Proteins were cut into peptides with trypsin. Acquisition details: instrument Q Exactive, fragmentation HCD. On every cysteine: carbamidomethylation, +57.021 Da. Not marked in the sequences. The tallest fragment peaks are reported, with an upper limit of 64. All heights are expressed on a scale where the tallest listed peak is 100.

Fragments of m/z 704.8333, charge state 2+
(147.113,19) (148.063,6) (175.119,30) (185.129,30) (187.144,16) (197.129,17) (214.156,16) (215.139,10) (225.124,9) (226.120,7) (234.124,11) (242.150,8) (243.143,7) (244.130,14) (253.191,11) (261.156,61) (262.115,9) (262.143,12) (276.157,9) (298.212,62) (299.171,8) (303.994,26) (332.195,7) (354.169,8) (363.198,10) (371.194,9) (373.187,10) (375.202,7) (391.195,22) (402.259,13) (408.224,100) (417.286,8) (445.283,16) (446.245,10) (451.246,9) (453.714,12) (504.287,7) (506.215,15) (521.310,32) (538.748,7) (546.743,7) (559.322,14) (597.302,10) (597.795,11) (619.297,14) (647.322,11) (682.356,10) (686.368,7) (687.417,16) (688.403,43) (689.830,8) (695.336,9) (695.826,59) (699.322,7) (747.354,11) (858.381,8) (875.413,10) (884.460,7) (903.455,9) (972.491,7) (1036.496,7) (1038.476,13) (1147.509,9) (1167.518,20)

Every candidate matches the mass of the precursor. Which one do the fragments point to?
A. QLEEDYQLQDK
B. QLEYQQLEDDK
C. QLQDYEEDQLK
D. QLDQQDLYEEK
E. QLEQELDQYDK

B, namely QLEYQQLEDDK. Matching b and y ions: 7 for A, 11 for B, 3 for C, 4 for D and 8 for E.

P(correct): 0.99
Peak labels: 147.113 = y(1), 262.143 = y(2), 506.215 = y(4), 619.297 = y(5), 747.354 = y(6), 875.413 = y(7), 1038.476 = y(8), 1167.518 = y(9), 242.150 = b(2), 371.194 = b(3), 903.455 = b(7), 244.130 = y(2)-H2O, 858.381 = y(7)-NH3, 225.124 = b(2)-NH3, 354.169 = b(3)-NH3, 214.156 = a(2), 695.826 = prec-H2O(2+)